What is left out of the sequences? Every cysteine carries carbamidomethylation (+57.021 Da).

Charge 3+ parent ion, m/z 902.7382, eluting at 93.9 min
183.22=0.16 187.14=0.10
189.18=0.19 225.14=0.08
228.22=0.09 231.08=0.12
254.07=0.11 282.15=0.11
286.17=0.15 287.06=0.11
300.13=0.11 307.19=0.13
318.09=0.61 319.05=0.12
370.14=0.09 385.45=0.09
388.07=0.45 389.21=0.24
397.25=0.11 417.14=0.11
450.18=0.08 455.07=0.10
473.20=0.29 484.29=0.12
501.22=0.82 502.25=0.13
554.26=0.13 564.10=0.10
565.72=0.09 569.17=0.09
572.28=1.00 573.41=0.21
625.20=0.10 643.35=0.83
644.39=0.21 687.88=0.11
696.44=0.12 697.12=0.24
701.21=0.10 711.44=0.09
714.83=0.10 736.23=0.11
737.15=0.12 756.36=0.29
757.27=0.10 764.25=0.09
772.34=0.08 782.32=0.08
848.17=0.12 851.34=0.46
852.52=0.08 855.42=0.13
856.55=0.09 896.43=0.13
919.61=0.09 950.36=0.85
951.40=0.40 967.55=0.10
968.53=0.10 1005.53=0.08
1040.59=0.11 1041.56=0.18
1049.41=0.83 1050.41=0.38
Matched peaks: b2 (189.18) | b3-H2O (300.13) | b3 (318.09) | b4 (417.14) | y3 (450.18) | y4 (564.10) | y5 (701.21) | y20+++ (764.25) | y6 (848.17) | y18++ (1040.59)
Best candidate: MGEVPLADSILCDGLTDAFHNYHM, good, 90%
Modifications: only the fixed ones
Formula: C117H176N30O38S3
Calculated monoisotopic mass: 2705.1924 Da
Precursor error: +0.1 ppm
Backbone bonds with an ion: 8 of 23
Protein: Acetyl-CoA acetyltransferase, cytosolic (Acat2, Q8CAY6)
Protein's organism: Mus musculus
Precursor neutral mass: 2705.193 Da
Cleavage: one end was not made by the enzyme
Order taken from the database: M1-G2, P5-L6, A7-A18, Y22-M24

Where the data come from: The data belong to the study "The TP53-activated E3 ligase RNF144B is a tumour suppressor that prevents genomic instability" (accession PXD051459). The sample was obtained from Mus musculus. Conditions of this sample: material: oncogene-expressing (E1A, HRas G12V) mouse embryonic fibroblasts; genotype: control shRNA (Renilla); medium: DMEM with 10% FBS. Digestion was done with trypsin. Run on Orbitrap Eclipse, fragmented with HCD. The fragment scans are low resolution (about ±0.5 m/z).